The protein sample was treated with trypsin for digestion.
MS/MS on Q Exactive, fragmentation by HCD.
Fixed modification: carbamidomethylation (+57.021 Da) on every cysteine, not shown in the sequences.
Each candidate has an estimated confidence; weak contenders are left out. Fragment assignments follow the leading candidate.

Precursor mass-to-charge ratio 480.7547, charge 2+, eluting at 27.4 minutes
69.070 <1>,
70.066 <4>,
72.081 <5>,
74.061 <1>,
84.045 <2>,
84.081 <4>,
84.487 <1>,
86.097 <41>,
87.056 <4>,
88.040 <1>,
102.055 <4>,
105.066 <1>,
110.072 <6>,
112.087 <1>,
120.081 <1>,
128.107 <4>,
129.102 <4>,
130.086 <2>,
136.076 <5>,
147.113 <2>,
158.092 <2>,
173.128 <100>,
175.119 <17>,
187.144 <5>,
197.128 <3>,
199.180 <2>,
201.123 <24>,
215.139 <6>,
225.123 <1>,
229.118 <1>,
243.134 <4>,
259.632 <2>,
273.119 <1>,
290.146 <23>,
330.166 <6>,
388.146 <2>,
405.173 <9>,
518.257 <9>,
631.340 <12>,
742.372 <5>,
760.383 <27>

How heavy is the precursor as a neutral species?
The value is 959.495 Da, the product of (m/z − 1.00728) and 2.

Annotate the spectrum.
m/z 175.119: y1 +R
m/z 290.146: y2 +D
m/z 405.173: y3 +D
m/z 518.257: y4 +I
m/z 259.632: y4^2
m/z 631.340: y5 +L
m/z 760.383: y6 +E
m/z 201.123: b2 +SI
m/z 330.166: b3 +E
m/z 158.092: y1-NH3
m/z 273.119: y2-NH3
m/z 388.146: y3-NH3
m/z 742.372: y6-H2O
m/z 173.128: a2
m/z 215.139: internal IE-CO
m/z 225.123: internal IE-H2O
m/z 229.118: internal ID
m/z 243.134: internal IE
m/z 84.045: imm E-H2O
m/z 86.097: imm L/I
m/z 88.040: imm D
m/z 102.055: imm E
m/z 112.087: imm R-NH3

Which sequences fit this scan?
SIELIDDR (confidence 99%)